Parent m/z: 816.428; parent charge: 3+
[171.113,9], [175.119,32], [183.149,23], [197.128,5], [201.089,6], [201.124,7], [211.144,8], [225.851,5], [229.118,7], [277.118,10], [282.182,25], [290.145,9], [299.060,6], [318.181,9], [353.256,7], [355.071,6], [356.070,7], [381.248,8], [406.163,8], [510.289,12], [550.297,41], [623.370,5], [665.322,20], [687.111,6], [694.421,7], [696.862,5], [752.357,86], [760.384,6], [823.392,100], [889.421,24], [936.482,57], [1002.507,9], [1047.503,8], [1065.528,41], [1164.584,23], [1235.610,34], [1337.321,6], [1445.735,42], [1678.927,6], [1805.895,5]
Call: GIFEELAEIPIAVELASDFLDR, probability 0.99
Mods: none
Chemical formula: C112H175N25O36
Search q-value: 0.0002
Protein: glutamine--fructose-6-phosphate transaminase (isomerizing) (BJF96_g2145, A0A2J8DGY3)
Protein positions: 404-425
Organism: Verticillium dahliae
Neutral mass: 2446.262 Da
Residues the ladder does not order: G1-I2, E4-A7, P10-I11, F19-L20
What each peak is: [(175.119, "y1"), (290.145, "y2"), (550.297, "y4"), (665.322, "y5"), (752.357, "y6"), (823.392, "y7"), (936.482, "y8"), (1065.528, "y9"), (1164.584, "y10"), (1235.610, "y11"), (1445.735, "y13"), (171.113, "b2"), (318.181, "b3"), (760.384, "b7"), (889.421, "b8"), (1002.507, "b9"), (1047.503, "y9-H2O"), (183.149, "int. IP-CO"), (201.124, "int. VE-CO"), (211.144, "int. IP"), (229.118, "int. VE"), (277.118, "int. FE"), (282.182, "int. PIA"), (381.248, "int. PIAV"), (510.289, "int. PIAVE"), (623.370, "int. PIAVEL")]

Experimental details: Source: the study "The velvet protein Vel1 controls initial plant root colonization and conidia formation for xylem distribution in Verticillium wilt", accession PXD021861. The origin of the sample is Verticillium dahliae JR2. Sample details: strain: JR2; material: mycelium; medium: potato dextrose medium; time: 72 h growth; extract: GFP-Trap affinity pull-down. Cleavage enzyme: trypsin. The experiment used Q Exactive HF as its mass spectrometer. Where isotope peaks gave a fragment's charge, it was converted to its singly charged m/z.